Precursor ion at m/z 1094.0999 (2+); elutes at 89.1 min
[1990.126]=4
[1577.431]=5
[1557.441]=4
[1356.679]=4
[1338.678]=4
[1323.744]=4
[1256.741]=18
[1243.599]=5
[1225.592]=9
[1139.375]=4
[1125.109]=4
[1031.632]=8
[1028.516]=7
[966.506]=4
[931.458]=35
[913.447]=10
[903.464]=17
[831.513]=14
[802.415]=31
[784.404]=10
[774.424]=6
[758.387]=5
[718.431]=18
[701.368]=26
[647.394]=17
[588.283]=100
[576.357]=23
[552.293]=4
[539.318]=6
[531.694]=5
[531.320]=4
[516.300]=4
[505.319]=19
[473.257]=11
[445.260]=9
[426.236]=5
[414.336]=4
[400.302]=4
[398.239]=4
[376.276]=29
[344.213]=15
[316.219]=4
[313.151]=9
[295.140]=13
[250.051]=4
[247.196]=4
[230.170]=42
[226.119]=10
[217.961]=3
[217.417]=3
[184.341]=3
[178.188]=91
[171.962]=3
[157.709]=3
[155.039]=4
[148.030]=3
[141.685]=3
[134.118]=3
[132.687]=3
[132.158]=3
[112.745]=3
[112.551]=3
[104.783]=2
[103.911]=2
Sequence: [TMT6plex]-NEDITEPQSILAAAEK[TMT6plex] (99%)
Molecular formula: C89[13C]8H161N21[15N]2O33 | Share of listed intensity explained: 72% | Backbone bonds with an ion: 15 of 15 | Organism: Homo sapiens | Neutral mass: 2186.185 Da | Order not fixed by the main ion series: none
Annotated peaks: b3 588.283 | intact tag 230.170 | b6 931.458 | b5 802.415 | y1 376.276 | b4 701.368 | y3 576.357 | y2 505.319 | y5 718.431 | y10 1256.741 | a6 903.464 | y4 647.394 | b1 344.213 | y6 831.513 | internal PQS-H2O 295.140 | b2 473.257 | internal PQ 226.119 | b6-H2O 913.447 | b5-H2O 784.404 | internal PQS 313.151 | b9-H2O 1225.592 | a2 445.260 | y8 1031.632 | b7 1028.516 | internal PQSIL 539.318 | a5 774.424 | b9 1243.599 | internal PQSI 426.236 | b10 1356.679 | b10-H2O 1338.678 | a1 316.219

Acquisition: Sample species: Homo sapiens. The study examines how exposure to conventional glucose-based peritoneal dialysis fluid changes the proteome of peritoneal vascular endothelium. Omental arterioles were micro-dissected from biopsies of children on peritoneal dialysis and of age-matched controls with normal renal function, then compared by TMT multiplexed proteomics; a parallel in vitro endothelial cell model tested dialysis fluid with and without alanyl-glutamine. The protease here was trypsin. Fragmentation: HCD; instrument: Q Exactive.